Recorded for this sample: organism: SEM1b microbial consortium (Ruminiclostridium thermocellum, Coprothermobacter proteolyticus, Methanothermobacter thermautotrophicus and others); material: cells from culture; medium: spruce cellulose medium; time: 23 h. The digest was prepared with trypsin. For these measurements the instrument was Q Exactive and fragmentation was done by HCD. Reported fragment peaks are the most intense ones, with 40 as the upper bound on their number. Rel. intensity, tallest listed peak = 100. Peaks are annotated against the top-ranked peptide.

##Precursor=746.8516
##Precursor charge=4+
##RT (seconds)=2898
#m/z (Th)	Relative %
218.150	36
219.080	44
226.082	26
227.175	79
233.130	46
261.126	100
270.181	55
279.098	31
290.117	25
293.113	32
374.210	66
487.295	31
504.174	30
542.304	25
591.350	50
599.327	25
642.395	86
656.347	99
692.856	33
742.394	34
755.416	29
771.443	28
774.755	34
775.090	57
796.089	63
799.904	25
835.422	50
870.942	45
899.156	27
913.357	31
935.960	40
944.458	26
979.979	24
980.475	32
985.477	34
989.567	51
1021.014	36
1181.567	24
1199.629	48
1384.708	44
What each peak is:
642.40  y5
771.44  y6 +E
1199.63  y10
1384.71  y12 +GQ
692.86  y12^2
742.39  y13^2 +V
799.90  y14^2 +D
835.42  y15^2 +A
870.94  y16^2 +A
944.46  y17^2 +M[Oxidation]
979.98  y18^2 +A
913.36  b7
226.08  b2-H2O
504.17  b4-H2O
290.12  internal AM[Oxidation]A
980.48  y18^2 iso1
Interpretation: ENYDYEVIAM[Oxidation]AADVGQGEELEPLREK
Match confidence: 90%
PTMs: oxidation on M10
Theoretical neutral mass: 2983.3757 Da
Error: +0.5 ppm
Matched intensity: 34%
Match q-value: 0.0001
Observed mass: 2983.377 Da